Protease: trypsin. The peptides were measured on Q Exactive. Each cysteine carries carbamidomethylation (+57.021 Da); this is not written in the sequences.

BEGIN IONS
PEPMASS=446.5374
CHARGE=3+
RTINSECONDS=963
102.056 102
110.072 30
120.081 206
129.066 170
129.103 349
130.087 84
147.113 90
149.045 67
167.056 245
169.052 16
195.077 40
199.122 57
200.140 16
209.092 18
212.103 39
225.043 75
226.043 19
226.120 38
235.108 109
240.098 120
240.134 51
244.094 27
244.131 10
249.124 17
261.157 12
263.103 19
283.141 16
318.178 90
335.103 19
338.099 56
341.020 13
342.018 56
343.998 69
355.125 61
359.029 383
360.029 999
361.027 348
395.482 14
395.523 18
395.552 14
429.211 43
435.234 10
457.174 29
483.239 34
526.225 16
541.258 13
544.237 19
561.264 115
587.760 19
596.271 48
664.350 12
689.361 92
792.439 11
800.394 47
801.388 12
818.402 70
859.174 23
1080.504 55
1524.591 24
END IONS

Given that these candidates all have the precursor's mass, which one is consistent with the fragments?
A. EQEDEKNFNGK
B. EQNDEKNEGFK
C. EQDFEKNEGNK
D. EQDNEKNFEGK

Pick C, EQDFEKNEGNK. Matching the b and y ions to the spectrum gives 3 for A, 2 for B, 8 for C and 3 for D.

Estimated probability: 0.99
Assignments: 102.056 is a1, 120.081 is Imm-F, 129.103 is y1-H2O, 130.087 is y1-NH3, 147.113 is y1, 240.098 is b2-H2O, 244.131 is y2-NH3, 261.157 is y2, 318.178 is y3, 355.125 is b3-H2O, 429.211 is y4-H2O, 483.239 is y8^2, 544.237 is y5-NH3, 561.264 is y5, 596.271 is y10-NH3^2, 689.361 is y6, 800.394 is y7-H2O, 818.402 is y7, 1080.504 is y9